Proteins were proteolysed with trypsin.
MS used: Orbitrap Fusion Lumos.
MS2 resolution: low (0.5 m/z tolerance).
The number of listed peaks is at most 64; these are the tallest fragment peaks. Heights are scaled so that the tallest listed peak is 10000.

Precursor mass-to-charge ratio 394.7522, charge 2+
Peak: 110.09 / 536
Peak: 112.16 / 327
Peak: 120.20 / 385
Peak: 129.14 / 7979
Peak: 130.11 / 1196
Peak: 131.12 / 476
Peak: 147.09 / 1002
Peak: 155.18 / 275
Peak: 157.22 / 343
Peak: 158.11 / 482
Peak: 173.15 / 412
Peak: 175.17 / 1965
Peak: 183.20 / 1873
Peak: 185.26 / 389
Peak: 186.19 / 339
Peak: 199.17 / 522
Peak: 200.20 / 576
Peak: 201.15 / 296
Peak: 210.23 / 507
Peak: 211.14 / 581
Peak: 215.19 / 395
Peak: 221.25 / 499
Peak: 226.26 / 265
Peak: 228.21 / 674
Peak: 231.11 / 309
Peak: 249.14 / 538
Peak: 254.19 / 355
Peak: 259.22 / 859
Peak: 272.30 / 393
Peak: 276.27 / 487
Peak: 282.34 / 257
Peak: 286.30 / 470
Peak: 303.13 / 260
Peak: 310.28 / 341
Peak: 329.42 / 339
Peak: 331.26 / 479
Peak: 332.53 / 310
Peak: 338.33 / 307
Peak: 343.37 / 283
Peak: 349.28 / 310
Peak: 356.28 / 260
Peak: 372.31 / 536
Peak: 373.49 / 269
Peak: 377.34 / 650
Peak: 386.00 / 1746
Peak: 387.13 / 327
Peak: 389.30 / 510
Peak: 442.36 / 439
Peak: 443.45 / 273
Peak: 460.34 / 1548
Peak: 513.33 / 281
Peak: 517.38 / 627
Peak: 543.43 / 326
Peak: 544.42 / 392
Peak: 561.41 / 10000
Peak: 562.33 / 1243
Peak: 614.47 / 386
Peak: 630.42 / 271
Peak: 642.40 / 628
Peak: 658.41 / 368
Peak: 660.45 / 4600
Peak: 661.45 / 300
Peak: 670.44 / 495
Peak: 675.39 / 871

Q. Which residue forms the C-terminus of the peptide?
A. R, arginine.

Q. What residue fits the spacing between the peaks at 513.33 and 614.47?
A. The gap equals 101.14 and corresponds to threonine (T), which has a residue mass of 101.05.

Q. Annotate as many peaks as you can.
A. 175.17 (y1); 276.27 (y2); 389.30 (y3); 460.34 (y4); 561.41 (y5); 660.45 (y6); 228.21 (b2); 513.33 (b5); 614.47 (b6); 158.11 (y1-NH3); 259.22 (y2-NH3); 442.36 (y4-H2O); 642.40 (y6-H2O); 210.23 (b2-H2O); 211.14 (b2-NH3); 200.20 (a2); 386.00 (parent-H2O^2+); 562.33 (y5 13C); 661.45 (y6 13C)

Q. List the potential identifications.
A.
* KVTALTR: 99%